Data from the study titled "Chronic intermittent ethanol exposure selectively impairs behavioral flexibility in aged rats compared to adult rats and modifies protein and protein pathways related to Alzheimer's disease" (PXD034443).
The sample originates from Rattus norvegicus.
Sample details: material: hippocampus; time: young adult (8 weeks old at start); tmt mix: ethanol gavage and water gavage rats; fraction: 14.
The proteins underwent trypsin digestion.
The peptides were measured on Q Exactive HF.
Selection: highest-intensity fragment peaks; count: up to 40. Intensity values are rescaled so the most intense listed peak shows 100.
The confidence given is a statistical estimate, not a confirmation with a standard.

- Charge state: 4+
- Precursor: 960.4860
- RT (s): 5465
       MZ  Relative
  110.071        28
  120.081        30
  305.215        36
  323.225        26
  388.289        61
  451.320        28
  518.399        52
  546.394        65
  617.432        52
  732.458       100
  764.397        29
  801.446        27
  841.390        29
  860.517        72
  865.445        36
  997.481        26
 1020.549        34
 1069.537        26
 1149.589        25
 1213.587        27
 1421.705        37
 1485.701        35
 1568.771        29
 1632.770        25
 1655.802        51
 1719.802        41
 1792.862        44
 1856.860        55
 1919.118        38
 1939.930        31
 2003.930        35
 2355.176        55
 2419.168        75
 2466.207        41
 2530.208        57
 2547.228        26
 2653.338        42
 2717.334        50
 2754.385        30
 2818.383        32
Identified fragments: y6 at 764.397; y7 +T at 865.445; y9 +GF at 1069.537; y11 +GS at 1213.587; y15 at 1485.701; y16 +F at 1632.770; y17 +S at 1719.802; y18 +H at 1856.860; y19 +F at 2003.930; b2 +K(+304.21)L at 546.394; b3 +A at 617.432; b4 +D at 732.458; b5 +Q at 860.517; b6 +C(+57.02) at 1020.549; y7-CH4SO at 801.446; y11-CH4SO at 1149.589; y15-CH4SO at 1421.705; y16-CH4SO at 1568.771; y17-CH4SO at 1655.802; y18-CH4SO at 1792.862; y19-CH4SO at 1939.930; y24-H2O at 2530.208; a2 at 518.399; Imm-H at 110.071; Imm-F at 120.081; tag ion at 305.215
First choice: K(+304.21)LADQC(+57.02)TGLQGFLVFHSFGGGTGSGFTSLLM(+15.99)ER (fairly high, 90%)
Calculated mass: 3837.9143 Da | Precursor error: +0.2 ppm | Order taken from the database: K1-L2, T7-V14, G19-T22, G23-S24, G25-F26, S28-R33